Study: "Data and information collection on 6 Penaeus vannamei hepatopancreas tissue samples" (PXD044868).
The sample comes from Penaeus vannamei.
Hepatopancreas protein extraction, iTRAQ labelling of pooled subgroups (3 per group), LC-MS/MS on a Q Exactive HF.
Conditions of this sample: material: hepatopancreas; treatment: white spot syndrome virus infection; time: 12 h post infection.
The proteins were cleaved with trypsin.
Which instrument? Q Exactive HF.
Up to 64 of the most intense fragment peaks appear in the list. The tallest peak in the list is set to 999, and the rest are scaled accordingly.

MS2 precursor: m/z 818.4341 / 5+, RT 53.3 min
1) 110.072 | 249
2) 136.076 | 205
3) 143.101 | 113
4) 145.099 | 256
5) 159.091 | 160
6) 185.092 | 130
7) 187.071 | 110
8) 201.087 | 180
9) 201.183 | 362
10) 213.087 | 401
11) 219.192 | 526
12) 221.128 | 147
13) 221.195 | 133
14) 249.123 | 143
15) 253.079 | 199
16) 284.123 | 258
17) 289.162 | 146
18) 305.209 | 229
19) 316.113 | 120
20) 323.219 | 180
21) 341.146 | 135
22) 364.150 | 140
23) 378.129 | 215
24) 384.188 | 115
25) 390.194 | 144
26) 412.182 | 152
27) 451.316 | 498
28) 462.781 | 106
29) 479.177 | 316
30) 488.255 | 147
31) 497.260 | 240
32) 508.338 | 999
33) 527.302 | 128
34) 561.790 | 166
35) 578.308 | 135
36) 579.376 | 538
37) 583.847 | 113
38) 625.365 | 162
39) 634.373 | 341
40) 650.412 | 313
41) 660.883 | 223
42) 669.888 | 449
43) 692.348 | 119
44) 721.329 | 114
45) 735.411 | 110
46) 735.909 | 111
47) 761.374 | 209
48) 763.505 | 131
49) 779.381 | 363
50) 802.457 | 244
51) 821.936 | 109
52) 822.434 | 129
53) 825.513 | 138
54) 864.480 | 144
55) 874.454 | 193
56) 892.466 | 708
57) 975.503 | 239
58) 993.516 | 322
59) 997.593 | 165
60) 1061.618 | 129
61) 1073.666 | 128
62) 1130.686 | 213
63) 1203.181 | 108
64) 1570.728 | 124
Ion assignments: 451.316: y1+ +K[iTRAQ8plex]; 508.338: y2+ +G; 579.376: y3+ +A; 650.412: y4+ +A; 763.505: y5+ +L; 1073.666: y9+; 1130.686: y10+ +G; 634.373: y11++ +H; 825.513: y15++; 997.593: y19++; 1061.618: y21++ +GA; 1203.181: y24++ +PDA; 802.457: y24+++; 578.308: b3+ +[iTRAQ8plex]-TGD; 692.348: b4+ +N; 779.381: b5+ +S; 892.466: b6+ +I; 993.516: b7+ +T; 1570.728: b12+; 761.374: b5-H2O+; 874.454: b6-H2O+; 975.503: b7-H2O+; 185.092: int. PD-CO; 187.071: int. DA; 201.087: int. AE; 213.087: int. PD; 221.128: int. TF-CO; 249.123: int. TF; 284.123: int. PDA; 316.113: int. DAE; 341.146: int. PDAG; 364.150: int. TFD; 378.129: int. FDD; 412.182: int. PDAGA; 479.177: int. TFDD; 110.072: imm. H
Possible identities:
* [iTRAQ8plex]-TGDNSITFDDAELPDAGAGSTVLAVVHGPGGVLAAGK[iTRAQ8plex] [high]
Modifications: an iTRAQ 8-plex tag on the N-terminus and an iTRAQ 8-plex tag on K37 | Formula: C164[13C]14H287N47[15N]2O60 | Calculated monoisotopic mass: 4087.1323 Da | Bond coverage: 18 of 36 | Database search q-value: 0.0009 | From protein: Fibronectin type-III domain-containing protein (C7M84_009145, A0A3R7PHX2) | Residues: 1327-1363 | Organism: Penaeus vannamei | Measured neutral mass: 4087.134 Da